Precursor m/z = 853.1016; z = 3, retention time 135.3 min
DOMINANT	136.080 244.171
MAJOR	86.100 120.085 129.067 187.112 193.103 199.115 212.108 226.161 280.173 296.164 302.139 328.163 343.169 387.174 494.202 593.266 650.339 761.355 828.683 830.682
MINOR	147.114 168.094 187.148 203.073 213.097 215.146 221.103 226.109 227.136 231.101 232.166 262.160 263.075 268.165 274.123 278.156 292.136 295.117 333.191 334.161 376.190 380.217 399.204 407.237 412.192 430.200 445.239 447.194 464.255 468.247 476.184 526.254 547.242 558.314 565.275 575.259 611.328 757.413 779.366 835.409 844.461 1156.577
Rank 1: AGYSDVPAPPTFPTVIM(+15.99)FWGYPK [very strong, 99%]
Elemental formula: C124H173N25O32S; Monoisotopic mass: 2556.2399 Da; Precursor neutral mass: 2556.283 Da; Residues whose order the peaks leave open: A1-G2, S4-D5, P7-A8, P9-T14, V15-M17
Peak identities: y2 (244.171) | immonium Y (136.080) | immonium F (120.085) | immonium L/I (86.100) | b5 (494.202) | int. PPT (296.164) | b2 (129.067) | y2-H2O (226.161) | b8 (761.355) | int. SDV (302.139) | y5 (650.339) | b6 (593.266) | y4 (464.255) | b5-H2O (476.184) | y3 (407.237) | int. PPT-H2O (278.156) | b3 (292.136) | y6++ (399.204) | b3-H2O (274.123) | a6 (565.275) | b6-H2O (575.259) | int. VPA (268.165) | y2-NH3 (227.136) | y1 (147.114) | int. PAPPTF (611.328) | y9 (1156.577)

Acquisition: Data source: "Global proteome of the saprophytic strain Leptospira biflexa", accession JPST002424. The sample: organism: Leptospira biflexa; strain: serovar Patoc strain Patoc 1 (Paris); fraction: gel section 9. Proteins were cut into peptides with trypsin. Data were collected on Q Exactive.